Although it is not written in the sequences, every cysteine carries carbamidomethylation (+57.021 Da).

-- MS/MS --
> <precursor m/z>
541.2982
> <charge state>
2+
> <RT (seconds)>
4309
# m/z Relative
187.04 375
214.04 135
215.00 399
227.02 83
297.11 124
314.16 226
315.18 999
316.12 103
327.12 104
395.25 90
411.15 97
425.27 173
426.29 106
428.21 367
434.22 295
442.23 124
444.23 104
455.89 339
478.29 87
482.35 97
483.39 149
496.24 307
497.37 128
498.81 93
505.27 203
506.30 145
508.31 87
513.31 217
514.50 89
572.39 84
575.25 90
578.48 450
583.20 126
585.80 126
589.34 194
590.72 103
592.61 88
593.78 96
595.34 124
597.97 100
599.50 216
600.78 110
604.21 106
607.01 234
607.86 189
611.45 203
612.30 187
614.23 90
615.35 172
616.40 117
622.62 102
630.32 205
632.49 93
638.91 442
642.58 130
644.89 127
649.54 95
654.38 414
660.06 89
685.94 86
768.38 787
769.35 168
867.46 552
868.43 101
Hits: {"DVVNIPEPAK": "confident"}
Mods: none
Bonds covered: 5 of 9
From protein: Putative alanine aminotransferase (alt1, Q10334)
Protein's organism: Schizosaccharomyces pombe
Order not shown by the fragments: D1-V2, I5-P6, P8-K10
Fragment ions:
315.18 → y3
768.38 → y7
867.46 → y8
654.38 → y6
215.00 → b2
187.04 → a2
428.21 → b4
434.22 → y8++
314.16 → b3
769.35 → y7 isotope
444.23 → y4
868.43 → y8 isotope
411.15 → b4-NH3

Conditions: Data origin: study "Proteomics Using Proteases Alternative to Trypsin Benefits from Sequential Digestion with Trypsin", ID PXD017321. Material from Schizosaccharomyces pombe OY26 was analysed. Sample details: strain: oy26; material: whole cell lysate; extract: in-gel digest with AspN. The peptides result from digestion with Asp-N. MS/MS on LTQ Orbitrap Elite, fragmentation by CID. Fragment m/z values are accurate only to about 0.5.